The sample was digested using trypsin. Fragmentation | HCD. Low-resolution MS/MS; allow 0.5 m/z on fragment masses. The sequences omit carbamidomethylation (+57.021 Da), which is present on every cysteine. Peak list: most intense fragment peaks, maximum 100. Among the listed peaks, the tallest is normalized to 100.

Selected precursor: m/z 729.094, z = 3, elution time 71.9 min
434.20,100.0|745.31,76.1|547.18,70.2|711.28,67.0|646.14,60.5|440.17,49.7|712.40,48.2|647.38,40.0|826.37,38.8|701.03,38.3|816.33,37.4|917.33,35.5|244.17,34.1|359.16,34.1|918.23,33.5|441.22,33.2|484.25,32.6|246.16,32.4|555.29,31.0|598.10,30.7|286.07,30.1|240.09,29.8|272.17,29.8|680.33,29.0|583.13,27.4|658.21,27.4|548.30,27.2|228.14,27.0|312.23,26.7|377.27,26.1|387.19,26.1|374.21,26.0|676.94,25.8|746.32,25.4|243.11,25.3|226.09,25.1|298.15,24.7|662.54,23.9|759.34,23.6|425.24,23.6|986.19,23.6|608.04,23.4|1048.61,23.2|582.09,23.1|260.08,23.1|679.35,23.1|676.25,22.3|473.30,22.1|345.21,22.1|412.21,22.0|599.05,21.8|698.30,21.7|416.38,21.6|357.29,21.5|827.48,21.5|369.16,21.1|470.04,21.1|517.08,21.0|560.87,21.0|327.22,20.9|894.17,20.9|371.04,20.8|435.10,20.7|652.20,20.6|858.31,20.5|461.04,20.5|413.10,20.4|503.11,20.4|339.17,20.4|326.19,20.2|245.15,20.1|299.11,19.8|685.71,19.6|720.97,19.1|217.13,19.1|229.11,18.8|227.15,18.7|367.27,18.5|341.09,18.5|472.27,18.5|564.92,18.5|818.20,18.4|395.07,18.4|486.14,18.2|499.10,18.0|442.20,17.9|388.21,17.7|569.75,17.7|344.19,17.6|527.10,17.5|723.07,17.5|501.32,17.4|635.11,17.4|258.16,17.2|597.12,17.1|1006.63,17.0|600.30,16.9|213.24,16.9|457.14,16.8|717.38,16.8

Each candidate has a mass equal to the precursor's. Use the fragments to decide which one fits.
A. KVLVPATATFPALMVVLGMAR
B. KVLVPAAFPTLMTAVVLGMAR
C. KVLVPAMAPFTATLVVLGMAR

Select B (KVLVPAAFPTLMTAVVLGMAR). b and y ions matched: 14 for A, 21 for B and 13 for C.

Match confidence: confident
Ion assignments:
ion	m/z
y2	246.16
y4	434.20
y5	547.18
y6	646.14
y7	745.31
y8	816.33
y9	917.33
y13++	680.33
b2	228.14
b3	341.09
b4	440.17
b7	679.35
b8	826.37
b14++	720.97
y4 M+1	435.10
y5 M+1	548.30
y7 M+1	746.32
b8 M+1	827.48